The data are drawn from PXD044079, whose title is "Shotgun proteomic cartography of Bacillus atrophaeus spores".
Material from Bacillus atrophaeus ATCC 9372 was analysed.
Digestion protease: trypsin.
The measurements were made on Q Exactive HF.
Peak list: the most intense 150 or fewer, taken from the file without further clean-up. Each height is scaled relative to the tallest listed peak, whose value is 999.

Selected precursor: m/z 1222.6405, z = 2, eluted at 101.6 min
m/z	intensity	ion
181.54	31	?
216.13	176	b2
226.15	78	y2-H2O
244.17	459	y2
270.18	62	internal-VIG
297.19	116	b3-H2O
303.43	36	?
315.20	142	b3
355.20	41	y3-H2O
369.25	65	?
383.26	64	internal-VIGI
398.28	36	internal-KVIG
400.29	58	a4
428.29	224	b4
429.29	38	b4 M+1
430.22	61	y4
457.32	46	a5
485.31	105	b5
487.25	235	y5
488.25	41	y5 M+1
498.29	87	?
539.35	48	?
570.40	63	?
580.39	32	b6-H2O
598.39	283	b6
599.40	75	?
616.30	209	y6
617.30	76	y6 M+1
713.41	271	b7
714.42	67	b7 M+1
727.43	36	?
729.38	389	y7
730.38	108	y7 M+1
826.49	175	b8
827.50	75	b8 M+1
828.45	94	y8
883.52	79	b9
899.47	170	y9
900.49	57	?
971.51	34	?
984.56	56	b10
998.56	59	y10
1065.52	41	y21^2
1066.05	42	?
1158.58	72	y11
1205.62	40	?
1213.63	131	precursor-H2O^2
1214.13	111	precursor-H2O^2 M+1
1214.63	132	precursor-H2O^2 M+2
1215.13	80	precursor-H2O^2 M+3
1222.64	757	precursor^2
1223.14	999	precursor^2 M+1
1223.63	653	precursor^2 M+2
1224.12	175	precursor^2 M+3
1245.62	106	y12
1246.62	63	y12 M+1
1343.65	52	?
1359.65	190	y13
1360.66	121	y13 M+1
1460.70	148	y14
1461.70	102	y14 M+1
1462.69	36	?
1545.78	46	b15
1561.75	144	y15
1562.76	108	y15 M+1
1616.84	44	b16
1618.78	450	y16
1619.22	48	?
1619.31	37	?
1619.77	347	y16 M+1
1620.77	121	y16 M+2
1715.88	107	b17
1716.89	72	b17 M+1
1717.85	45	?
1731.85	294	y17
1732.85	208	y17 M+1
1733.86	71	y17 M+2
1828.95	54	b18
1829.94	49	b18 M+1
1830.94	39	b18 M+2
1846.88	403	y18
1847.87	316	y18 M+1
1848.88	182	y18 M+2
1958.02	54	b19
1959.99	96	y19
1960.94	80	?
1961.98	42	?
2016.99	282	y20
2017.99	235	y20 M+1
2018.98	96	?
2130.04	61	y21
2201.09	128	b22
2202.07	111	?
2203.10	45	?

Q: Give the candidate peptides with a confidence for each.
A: SKVIGIDLGTTNSC(cam)VAVLEGGEPK 0.99

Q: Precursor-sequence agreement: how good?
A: Theoretical m/z 1222.6387; mass error +1.5 ppm.